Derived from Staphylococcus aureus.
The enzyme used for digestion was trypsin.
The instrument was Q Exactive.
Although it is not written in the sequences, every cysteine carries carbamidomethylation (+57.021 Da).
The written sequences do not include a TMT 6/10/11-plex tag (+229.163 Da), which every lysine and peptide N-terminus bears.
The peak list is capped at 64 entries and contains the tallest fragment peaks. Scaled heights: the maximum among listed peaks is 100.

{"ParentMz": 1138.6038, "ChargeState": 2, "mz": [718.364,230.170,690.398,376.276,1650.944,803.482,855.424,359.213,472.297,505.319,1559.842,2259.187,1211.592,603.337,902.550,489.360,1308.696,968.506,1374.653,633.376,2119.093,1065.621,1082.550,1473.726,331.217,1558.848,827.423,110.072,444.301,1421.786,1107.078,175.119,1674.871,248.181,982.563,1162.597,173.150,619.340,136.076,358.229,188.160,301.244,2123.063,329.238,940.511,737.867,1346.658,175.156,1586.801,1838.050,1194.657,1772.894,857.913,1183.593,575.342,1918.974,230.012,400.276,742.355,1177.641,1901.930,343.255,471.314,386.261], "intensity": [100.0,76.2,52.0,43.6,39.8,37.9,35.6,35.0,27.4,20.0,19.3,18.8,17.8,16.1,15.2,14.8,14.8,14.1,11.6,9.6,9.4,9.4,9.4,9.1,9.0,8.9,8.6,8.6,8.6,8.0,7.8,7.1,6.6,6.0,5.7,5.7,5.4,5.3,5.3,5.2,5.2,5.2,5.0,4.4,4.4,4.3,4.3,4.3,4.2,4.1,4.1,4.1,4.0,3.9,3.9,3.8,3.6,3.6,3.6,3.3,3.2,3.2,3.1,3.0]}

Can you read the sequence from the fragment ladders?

Precursor m/z 1138.6038, charge 2+, neutral mass 2275.193 Da.

Reading from the C-terminal end, the y series starts at water plus a proton (19.018):
y1 376.276: +357.258 = K(+229.16)
y2 505.319: +129.043 = E
y3 633.376: +128.057 = Q
y4 690.398: +57.022 = G
y5 803.482: +113.084 = L/I
y6 902.550: +99.068 = V
y7 1065.621: +163.071 = Y
y8 1194.657: +129.036 = E
y9 1308.696: +114.039 = N
y10 1421.786: +113.090 = L/I
y11 1558.848: +137.062 = H
Delta mass, final y ion to intact peptide (MH+): 717.35 = an unassigned stretch

b series, N-terminal end first, starting from the mass of a proton (1.007):
b1 359.213: +358.206 = E with the terminal +229.16
b2 472.297: +113.084 = L/I
b3 603.337: +131.040 = M
b4 718.364: +115.027 = D
b5 855.424: +137.060 = H
b6 968.506: +113.082 = L/I
b7 1082.550: +114.044 = N
b8 1211.592: +129.042 = E
b9 1374.653: +163.061 = Y
b10 1473.726: +99.073 = V
b11 1586.801: +113.075 = L/I

The peptide comes out as EIMDHLNEYVIGQEK, calculated mass 2275.192 Da. Note that the steps do not separate L from I.

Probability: 99%
Peak labels: b4 at 718.364, cleaved tag at 230.170, y4 at 690.398, y1 at 376.276, y5 at 803.482, b5 at 855.424, b1 at 359.213, b2 at 472.297, y2 at 505.319, b8 at 1211.592, b3 at 603.337, y6 at 902.550, y9 at 1308.696, b6 at 968.506, b9 at 1374.653, y3 at 633.376, y7 at 1065.621, b7 at 1082.550, b10 at 1473.726, a1 at 331.217, y11 at 1558.848, a5 at 827.423, immonium H at 110.072, a2 at 444.301, y10 at 1421.786, immonium Y at 136.076, a6 at 940.511, a9 at 1346.658, b11 at 1586.801, y8 at 1194.657, a8 at 1183.593, a3 at 575.342